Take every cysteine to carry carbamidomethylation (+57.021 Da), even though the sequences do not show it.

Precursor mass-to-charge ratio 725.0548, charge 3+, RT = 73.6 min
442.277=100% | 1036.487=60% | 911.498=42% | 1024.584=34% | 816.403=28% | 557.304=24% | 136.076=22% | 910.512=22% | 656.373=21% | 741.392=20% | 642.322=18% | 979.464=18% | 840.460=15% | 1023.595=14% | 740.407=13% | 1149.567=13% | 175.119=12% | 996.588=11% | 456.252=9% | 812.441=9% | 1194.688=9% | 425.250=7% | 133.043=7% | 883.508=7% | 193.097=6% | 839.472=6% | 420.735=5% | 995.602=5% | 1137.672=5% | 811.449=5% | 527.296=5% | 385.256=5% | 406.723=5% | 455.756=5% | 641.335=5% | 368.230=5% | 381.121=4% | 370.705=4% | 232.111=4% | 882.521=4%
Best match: LRQEN(+0.98)VVALLGYCVDGPLR
Posterior probability: 90%
Monoisotopic mass: 2172.1361 Da
Mass error: +3.0 ppm
Intensity explained: 81%
Bond coverage: 14 of 18
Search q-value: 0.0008
Observed mass: 2172.143 Da
Identified fragments: {"442.277": "y4", "1036.487": "y9", "911.498": "b8", "1024.584": "b9", "816.403": "y7", "557.304": "y5", "136.076": "imm(Y)", "656.373": "y6", "741.392": "b6", "642.322": "b5", "979.464": "y8", "840.460": "b7", "1149.567": "y10", "175.119": "y1", "996.588": "a9", "456.252": "b8++", "1194.688": "b11", "425.250": "y4-NH3", "133.043": "imm(C(cam))", "420.735": "b7++", "1137.672": "b10", "527.296": "b4", "385.256": "y3", "368.230": "y3-NH3", "381.121": "internal GYC"}

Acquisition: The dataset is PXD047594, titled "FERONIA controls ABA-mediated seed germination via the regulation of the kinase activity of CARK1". Source organism: Arabidopsis thaliana. Recorded for this sample: material: immunoprecipitated protein; extract: immunoprecipitation, tryptic digest. Proteolysis was carried out with trypsin. MS2 spectra: HCD, acquired on Q Exactive HF.